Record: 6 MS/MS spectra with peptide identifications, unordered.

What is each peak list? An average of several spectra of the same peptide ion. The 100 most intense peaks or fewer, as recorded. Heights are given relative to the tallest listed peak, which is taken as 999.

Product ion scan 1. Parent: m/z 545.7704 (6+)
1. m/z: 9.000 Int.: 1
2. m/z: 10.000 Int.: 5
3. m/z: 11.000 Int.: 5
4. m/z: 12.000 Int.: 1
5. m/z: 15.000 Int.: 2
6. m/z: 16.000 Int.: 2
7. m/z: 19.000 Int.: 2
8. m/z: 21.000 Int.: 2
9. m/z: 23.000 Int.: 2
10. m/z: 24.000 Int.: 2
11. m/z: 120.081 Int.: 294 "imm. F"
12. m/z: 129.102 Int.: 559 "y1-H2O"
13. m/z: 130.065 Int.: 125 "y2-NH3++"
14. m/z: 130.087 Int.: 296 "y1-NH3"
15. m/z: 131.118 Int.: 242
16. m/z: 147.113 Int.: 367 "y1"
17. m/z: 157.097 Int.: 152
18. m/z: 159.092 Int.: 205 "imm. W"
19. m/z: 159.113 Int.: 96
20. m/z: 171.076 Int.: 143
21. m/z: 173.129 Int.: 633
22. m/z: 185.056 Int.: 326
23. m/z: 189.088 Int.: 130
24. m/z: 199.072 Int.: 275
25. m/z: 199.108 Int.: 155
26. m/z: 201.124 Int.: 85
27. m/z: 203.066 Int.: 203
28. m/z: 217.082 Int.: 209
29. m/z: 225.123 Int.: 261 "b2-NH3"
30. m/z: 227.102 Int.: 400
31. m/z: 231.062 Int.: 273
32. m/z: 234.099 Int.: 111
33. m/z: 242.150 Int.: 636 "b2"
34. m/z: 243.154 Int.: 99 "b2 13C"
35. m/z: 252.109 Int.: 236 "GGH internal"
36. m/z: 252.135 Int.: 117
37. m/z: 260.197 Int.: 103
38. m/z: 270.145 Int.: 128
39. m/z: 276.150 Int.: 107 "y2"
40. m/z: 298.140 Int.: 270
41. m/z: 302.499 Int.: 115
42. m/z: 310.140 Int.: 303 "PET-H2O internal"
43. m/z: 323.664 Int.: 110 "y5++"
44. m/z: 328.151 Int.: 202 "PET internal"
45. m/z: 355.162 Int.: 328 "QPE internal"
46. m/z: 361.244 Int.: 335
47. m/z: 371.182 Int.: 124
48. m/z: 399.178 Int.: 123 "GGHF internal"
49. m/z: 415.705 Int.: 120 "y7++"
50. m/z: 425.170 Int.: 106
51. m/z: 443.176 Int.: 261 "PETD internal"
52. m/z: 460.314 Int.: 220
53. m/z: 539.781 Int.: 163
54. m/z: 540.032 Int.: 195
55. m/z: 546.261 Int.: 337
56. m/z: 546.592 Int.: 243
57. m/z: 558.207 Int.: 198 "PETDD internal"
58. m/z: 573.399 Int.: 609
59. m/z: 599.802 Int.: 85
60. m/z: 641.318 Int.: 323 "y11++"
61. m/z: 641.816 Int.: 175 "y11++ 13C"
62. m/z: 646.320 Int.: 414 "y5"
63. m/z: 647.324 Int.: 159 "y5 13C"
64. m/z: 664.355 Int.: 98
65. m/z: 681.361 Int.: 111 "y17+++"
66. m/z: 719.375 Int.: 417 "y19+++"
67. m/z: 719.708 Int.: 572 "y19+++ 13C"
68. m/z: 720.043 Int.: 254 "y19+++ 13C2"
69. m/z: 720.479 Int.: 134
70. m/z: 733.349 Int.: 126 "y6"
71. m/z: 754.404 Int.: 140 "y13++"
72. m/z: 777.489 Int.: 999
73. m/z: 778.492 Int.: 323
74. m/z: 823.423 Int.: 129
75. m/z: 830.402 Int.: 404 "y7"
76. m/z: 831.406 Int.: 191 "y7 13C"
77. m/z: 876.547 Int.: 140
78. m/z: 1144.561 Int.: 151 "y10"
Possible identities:
* IQPETDDDSIGGHFLHLLHGEKPSPSWEK	fairly confident
Formula: C146H217N39O47; Calculated mass: 3268.5789 Da; Intensity explained: 50%

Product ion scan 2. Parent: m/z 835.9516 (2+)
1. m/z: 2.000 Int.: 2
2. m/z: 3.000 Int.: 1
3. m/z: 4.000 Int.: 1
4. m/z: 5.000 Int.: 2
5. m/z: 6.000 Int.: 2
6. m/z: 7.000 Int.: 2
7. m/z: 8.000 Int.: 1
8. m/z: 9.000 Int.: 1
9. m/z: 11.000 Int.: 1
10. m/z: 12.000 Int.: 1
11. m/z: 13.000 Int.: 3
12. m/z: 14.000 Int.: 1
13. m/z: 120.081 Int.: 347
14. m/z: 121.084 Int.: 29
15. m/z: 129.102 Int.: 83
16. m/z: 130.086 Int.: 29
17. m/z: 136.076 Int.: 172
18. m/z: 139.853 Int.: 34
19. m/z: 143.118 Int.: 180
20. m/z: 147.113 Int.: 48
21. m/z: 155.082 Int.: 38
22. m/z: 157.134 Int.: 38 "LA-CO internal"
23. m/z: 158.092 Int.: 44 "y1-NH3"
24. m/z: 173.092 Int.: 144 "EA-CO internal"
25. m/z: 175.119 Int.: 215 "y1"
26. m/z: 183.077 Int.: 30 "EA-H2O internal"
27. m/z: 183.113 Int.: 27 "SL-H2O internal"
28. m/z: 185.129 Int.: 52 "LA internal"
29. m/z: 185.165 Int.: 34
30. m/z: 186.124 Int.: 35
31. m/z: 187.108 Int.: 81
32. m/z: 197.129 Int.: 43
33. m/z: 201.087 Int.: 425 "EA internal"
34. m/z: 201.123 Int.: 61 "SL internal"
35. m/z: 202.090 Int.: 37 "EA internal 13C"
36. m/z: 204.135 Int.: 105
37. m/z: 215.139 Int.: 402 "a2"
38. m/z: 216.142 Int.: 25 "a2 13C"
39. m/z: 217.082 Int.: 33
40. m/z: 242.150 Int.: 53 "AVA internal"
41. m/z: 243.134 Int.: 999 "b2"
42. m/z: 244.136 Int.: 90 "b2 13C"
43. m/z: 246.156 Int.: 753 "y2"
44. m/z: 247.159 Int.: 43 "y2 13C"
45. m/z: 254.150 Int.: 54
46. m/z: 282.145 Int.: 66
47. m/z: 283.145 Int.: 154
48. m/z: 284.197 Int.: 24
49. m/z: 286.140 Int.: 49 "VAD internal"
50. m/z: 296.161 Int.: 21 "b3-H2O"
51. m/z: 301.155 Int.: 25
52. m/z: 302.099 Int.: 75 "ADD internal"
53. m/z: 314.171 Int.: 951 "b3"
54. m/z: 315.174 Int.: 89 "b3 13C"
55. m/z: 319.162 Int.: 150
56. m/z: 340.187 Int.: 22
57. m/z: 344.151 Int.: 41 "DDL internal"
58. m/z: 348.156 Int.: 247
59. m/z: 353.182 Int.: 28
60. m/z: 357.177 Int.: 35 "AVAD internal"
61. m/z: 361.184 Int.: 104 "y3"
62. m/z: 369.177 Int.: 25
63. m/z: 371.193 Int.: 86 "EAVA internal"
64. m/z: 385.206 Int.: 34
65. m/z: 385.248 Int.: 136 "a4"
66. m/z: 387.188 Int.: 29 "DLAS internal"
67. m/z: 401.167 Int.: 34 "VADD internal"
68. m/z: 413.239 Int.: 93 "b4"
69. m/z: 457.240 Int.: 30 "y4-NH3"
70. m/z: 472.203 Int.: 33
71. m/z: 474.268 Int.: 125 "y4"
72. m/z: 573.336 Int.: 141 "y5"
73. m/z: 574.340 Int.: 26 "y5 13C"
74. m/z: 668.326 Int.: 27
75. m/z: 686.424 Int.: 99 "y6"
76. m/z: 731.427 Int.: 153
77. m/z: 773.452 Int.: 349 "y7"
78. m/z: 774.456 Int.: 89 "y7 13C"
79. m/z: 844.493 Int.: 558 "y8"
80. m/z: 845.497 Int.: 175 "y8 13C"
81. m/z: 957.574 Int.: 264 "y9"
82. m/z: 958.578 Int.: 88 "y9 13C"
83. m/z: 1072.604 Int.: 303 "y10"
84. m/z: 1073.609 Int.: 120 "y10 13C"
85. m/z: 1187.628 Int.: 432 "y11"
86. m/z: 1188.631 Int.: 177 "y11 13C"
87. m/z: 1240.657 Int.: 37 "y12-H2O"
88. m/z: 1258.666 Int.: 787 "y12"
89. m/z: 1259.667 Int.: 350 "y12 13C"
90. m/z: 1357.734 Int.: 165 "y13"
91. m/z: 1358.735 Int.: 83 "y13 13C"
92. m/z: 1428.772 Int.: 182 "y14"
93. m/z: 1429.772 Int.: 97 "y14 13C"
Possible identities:
* IEAVADDLASLVLDAR	confident
Formula: C72H123N19O26; Calculated mass: 1669.8887 Da; Intensity explained: 81%

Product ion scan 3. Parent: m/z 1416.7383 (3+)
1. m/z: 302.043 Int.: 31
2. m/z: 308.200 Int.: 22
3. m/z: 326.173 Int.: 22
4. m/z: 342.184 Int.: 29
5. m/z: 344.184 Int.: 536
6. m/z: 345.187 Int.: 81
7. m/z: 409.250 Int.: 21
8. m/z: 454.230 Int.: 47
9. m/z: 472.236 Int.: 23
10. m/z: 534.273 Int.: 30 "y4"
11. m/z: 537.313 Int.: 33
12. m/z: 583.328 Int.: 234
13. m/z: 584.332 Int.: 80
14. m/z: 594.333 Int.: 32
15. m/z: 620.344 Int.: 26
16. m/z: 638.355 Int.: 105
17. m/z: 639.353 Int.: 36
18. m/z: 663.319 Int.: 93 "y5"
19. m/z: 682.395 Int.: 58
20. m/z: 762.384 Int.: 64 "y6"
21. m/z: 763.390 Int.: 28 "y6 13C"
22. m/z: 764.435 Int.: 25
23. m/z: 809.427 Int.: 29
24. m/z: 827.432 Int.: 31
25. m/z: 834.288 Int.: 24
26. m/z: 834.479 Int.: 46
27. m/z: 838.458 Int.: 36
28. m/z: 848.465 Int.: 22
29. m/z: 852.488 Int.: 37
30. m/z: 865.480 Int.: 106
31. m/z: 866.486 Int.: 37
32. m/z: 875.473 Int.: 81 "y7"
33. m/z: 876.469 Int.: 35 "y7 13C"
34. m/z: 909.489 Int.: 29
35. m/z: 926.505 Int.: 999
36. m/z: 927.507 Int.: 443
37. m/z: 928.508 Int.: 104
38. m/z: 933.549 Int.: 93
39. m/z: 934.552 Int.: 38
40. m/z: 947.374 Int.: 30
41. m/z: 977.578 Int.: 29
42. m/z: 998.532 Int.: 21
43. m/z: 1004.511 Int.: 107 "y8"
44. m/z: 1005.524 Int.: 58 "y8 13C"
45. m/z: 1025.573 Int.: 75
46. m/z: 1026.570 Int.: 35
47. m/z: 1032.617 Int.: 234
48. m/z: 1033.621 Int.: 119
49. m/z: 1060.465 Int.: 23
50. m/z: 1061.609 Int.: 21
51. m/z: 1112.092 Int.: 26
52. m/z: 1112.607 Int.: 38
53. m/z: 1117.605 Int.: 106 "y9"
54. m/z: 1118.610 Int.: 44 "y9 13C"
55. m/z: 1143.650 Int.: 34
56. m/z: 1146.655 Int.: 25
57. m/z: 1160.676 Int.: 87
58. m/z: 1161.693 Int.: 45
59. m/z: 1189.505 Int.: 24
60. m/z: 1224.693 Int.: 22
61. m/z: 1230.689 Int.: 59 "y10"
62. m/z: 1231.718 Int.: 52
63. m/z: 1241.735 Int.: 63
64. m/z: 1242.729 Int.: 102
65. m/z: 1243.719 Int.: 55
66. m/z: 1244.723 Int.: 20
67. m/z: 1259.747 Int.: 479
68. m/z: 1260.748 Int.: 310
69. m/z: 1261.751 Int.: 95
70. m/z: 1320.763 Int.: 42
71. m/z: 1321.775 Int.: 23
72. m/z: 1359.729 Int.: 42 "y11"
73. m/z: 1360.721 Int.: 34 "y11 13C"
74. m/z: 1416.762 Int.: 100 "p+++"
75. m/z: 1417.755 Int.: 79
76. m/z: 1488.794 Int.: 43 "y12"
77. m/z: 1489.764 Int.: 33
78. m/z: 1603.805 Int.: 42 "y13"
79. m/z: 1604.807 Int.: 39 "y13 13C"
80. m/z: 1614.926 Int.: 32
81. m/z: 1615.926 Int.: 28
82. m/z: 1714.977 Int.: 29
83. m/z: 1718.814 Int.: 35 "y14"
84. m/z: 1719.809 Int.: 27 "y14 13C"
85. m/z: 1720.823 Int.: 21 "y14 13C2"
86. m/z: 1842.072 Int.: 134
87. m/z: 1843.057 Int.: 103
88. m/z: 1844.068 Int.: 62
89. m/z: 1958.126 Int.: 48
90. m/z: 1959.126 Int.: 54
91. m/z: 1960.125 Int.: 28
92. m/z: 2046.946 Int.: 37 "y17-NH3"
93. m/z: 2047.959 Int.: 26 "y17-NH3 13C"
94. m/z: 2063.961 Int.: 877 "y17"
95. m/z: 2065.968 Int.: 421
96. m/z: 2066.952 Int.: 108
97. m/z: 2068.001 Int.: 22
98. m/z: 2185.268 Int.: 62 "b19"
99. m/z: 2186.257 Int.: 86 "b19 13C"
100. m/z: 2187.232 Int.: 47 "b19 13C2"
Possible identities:
* ILLGRQVGVPYIIVFLN[Deamidated]KC[Carbamidomethyl]DMVDDEELLELVEMEVR	fairly confident
Formula: C190H311N45O58S3; Calculated mass: 4247.1932 Da; Intensity explained: 25%

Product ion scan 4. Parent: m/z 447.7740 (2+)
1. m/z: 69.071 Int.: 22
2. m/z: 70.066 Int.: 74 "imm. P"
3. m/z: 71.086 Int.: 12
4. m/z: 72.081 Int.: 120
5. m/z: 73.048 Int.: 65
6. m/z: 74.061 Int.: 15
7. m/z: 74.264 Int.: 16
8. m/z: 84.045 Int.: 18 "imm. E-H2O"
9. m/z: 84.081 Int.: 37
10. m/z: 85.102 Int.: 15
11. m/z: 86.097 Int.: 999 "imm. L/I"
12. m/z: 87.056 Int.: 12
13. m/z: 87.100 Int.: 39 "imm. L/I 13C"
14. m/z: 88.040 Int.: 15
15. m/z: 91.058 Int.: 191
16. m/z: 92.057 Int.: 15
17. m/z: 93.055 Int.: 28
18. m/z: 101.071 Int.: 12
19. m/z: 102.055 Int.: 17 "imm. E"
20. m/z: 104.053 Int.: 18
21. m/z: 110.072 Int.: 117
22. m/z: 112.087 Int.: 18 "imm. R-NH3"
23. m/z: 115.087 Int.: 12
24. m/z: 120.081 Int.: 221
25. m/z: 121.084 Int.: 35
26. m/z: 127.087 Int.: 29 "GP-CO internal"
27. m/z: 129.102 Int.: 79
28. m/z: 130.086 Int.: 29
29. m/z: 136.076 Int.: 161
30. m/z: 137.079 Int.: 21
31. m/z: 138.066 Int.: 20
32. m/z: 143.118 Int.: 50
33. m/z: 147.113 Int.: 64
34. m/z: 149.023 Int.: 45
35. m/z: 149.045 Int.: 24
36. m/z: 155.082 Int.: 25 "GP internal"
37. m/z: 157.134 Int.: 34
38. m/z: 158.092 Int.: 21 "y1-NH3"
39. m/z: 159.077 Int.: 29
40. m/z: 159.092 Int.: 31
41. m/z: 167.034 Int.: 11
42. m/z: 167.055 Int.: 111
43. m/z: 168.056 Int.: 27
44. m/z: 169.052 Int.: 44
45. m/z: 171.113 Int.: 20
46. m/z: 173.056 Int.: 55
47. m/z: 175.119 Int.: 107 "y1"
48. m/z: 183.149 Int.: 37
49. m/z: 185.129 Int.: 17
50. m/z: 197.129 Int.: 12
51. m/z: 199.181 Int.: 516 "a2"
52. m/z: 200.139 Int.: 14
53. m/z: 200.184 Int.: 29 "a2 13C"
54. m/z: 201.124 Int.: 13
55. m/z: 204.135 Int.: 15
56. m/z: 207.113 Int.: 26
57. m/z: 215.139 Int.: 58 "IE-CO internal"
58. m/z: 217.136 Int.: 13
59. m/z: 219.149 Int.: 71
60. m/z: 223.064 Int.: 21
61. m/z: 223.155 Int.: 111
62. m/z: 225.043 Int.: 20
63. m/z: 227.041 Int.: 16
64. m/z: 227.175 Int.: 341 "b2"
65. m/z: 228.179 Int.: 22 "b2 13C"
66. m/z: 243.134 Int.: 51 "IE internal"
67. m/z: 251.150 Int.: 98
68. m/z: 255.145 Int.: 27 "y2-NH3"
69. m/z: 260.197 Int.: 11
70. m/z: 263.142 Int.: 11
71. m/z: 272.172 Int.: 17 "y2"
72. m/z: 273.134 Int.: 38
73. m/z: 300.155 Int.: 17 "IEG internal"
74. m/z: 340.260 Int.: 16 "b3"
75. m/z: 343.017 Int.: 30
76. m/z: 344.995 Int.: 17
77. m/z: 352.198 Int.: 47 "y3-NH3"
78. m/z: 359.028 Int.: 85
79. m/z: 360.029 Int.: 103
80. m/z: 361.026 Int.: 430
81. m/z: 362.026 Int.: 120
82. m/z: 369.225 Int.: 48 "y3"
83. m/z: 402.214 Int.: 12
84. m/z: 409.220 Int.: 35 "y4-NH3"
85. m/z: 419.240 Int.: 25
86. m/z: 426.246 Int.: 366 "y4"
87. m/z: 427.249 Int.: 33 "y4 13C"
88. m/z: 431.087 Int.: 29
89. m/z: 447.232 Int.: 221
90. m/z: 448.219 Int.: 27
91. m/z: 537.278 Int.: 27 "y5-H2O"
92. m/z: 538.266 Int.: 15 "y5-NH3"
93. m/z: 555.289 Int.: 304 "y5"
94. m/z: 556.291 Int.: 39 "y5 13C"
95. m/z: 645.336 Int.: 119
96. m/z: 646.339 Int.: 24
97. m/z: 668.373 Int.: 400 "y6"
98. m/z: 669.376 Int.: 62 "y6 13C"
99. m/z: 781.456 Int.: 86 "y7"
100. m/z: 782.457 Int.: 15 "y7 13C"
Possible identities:
* ILIEGPPR	confident
Formula: C41H71N11O11; Calculated mass: 893.5335 Da; Intensity explained: 52%

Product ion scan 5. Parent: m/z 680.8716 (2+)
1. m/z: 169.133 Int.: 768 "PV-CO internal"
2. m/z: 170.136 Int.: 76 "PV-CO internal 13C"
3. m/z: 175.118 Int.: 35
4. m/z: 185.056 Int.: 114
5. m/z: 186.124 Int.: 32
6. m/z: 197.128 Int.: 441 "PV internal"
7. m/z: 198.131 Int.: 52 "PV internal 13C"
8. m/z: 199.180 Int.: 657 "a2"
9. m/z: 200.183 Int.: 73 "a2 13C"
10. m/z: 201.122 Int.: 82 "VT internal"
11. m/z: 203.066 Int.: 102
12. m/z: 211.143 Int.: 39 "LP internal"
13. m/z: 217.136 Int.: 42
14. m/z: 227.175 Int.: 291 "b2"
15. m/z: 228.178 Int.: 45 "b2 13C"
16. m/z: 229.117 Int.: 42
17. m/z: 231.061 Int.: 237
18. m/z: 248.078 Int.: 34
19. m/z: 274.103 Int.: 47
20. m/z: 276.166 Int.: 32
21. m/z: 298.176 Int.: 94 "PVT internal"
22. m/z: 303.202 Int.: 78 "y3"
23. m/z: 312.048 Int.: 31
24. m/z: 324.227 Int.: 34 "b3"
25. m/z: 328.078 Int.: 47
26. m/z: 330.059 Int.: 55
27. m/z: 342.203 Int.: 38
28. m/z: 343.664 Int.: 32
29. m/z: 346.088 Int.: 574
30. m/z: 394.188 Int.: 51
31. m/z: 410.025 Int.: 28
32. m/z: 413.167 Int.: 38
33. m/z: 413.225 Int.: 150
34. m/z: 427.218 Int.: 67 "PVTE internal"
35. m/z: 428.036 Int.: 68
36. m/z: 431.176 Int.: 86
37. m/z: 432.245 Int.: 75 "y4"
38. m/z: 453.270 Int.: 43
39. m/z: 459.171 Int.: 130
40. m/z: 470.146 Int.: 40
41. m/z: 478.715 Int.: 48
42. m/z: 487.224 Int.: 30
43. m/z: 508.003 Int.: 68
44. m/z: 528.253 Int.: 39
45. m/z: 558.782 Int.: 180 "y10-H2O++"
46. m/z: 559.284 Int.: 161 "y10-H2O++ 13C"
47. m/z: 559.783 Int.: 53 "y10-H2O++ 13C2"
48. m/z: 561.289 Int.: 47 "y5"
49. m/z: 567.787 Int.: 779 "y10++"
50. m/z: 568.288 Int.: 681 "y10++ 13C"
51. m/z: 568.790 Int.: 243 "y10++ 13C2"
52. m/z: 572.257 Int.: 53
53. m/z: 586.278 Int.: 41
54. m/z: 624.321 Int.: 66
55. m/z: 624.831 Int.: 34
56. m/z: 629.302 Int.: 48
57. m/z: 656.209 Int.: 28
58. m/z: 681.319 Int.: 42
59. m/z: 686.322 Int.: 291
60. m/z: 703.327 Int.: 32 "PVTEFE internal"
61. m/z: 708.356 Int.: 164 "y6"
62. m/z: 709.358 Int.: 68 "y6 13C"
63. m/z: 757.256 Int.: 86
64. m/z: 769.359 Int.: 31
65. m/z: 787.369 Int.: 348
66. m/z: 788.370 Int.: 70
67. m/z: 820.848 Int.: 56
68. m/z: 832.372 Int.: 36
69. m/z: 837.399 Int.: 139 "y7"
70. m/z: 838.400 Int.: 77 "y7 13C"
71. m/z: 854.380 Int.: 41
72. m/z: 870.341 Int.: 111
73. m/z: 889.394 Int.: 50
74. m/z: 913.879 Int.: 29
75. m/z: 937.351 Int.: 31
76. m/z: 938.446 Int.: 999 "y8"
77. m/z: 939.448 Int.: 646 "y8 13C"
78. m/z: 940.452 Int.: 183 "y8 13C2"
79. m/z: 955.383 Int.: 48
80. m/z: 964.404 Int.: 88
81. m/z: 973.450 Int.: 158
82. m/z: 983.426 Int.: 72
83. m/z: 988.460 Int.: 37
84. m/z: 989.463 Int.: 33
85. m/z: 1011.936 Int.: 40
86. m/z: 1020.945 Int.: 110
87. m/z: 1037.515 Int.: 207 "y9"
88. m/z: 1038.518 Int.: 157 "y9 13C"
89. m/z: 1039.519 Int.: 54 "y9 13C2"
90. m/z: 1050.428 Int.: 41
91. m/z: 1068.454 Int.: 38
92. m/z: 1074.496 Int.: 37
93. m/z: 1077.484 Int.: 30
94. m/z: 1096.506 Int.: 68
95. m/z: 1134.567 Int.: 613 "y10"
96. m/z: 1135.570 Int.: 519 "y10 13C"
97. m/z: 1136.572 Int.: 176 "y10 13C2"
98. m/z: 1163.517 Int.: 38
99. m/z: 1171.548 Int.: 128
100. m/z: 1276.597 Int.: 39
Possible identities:
* ILPVTEFEEGVK	confident
Formula: C63H101N13O20; Calculated mass: 1359.7286 Da; Intensity explained: 65%

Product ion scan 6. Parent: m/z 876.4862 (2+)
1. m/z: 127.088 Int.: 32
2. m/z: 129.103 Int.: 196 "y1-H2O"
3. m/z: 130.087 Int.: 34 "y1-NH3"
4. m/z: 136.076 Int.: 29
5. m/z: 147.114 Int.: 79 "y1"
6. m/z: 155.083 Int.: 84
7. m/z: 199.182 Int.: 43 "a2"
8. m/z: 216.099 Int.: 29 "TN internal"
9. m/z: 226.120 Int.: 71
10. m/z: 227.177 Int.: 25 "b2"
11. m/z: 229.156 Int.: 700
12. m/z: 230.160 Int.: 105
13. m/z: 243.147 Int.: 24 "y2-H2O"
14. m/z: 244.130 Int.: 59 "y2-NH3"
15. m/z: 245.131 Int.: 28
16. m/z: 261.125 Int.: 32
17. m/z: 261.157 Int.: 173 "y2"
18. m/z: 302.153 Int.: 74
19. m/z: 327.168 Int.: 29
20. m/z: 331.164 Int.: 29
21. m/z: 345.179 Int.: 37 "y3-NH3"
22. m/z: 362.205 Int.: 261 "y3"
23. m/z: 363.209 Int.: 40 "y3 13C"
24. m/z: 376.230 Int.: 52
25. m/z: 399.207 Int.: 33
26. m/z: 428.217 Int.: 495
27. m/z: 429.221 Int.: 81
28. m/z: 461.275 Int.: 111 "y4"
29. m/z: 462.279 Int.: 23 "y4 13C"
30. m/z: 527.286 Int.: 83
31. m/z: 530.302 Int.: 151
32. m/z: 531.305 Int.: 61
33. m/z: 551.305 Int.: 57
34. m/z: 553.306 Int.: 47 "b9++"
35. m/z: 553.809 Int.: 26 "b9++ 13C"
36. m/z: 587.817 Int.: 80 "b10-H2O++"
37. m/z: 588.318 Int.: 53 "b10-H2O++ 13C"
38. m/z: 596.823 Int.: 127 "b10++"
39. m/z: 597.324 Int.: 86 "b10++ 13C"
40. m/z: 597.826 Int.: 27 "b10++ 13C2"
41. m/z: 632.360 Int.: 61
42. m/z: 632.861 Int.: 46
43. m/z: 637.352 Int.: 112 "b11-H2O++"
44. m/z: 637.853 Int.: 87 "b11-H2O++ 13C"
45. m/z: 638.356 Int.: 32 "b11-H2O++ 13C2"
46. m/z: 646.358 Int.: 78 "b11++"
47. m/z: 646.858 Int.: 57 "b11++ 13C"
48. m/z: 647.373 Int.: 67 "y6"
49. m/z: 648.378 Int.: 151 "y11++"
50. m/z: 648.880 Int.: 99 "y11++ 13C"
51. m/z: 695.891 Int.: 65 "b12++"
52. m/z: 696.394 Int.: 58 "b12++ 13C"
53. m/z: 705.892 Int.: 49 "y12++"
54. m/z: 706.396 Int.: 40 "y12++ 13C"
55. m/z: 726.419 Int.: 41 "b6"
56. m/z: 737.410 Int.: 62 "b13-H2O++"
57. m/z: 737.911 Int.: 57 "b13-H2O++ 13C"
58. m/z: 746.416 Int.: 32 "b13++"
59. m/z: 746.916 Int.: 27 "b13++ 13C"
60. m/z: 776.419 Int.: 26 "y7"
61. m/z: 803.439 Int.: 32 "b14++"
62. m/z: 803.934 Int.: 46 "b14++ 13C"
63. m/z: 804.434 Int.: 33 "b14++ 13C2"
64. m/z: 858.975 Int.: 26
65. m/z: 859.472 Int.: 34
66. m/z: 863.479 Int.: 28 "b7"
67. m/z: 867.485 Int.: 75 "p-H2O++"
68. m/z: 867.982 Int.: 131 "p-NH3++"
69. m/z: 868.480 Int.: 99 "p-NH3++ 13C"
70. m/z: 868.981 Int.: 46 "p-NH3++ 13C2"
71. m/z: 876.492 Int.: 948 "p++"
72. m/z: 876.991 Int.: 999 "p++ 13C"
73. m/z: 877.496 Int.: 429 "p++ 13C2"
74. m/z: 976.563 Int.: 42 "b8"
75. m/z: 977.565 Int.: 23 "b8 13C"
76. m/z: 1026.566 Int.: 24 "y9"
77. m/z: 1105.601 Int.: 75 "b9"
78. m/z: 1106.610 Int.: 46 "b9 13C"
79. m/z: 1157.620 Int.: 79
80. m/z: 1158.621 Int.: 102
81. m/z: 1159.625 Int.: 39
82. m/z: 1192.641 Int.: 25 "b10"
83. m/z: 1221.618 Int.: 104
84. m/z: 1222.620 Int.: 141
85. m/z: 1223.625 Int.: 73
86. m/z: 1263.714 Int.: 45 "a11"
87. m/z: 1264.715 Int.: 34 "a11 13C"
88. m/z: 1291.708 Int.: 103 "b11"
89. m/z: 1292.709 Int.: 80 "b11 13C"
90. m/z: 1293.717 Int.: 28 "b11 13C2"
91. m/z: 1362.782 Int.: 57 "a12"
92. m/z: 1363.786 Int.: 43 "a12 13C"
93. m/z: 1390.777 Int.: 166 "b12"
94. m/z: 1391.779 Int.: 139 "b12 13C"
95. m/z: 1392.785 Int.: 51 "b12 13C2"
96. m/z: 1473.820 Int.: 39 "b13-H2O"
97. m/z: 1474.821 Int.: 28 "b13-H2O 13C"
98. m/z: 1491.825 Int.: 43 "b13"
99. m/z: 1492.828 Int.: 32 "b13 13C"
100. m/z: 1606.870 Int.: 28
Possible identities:
* ILDDLRHLESVVTNK	confident
Formula: C76H130N22O25; Calculated mass: 1750.9577 Da; Intensity explained: 69%

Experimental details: Origin (species): Escherichia coli. Note that fragmentation was by HCD.